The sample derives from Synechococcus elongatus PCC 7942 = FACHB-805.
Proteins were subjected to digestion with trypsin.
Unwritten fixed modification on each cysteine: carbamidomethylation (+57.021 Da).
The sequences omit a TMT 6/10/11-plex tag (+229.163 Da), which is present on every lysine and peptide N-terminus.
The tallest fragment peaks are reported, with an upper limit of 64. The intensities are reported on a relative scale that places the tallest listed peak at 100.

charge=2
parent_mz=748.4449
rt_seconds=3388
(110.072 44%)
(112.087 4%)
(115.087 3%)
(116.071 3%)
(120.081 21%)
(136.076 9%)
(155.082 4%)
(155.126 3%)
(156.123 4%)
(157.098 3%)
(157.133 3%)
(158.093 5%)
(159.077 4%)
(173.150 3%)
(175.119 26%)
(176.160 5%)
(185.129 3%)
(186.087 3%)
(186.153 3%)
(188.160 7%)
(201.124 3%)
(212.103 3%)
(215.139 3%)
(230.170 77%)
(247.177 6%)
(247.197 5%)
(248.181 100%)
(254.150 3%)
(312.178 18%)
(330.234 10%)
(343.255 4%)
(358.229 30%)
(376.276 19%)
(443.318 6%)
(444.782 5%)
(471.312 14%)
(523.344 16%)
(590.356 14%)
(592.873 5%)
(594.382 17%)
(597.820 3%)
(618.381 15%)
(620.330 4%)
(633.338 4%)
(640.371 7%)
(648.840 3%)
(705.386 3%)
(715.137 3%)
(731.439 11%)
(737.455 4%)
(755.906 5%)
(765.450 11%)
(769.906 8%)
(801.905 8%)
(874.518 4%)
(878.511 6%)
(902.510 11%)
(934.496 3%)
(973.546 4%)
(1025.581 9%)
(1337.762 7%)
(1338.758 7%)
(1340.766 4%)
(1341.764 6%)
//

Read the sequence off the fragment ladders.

The neutral mass of the precursor (m/z 748.4449, 2+) is 1494.875 Da.

Beginning at water plus a proton (19.018), read the y ions from the C-terminus:
y1 376.276: +357.258 = K(+229.16)
y2 523.344: +147.068 = F
y3 594.382: +71.038 = A
y4 731.439: +137.057 = H
y5 878.511: +147.072 = F
y6 1025.581: +147.070 = F
Whole peptide (MH+) minus the last y ion: 470.30 = a gap, perhaps L/I + Q, after taking off the terminal +229.16

b ladder (N-terminus first), start = proton (1.007):
b1 358.229: +357.222 = Q with the terminal +229.16
b2 471.312: +113.083 = L/I
b3 618.381: +147.069 = F
b4 765.450: +147.069 = F
b5 902.510: +137.060 = H
b6 973.546: +71.036 = A
Mass difference, last b ion to MH+ minus H2O: 504.33 = a gap, perhaps F + K(+229.16)

Matched peptide: QIFFHAFK. Calculated mass: 1494.875 Da. Caveat: nothing in these steps tells L from I.

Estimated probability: 99%
Ions assigned:
110.072	immonium H
120.081	immonium F
230.170	tag ion
330.234	a1
358.229	b1
376.276	y1
443.318	a2
471.312	b2
523.344	y2
594.382	y3
618.381	b3
731.439	y4
737.455	a4
765.450	b4
874.518	a5
878.511	y5
902.510	b5
973.546	b6
1025.581	y6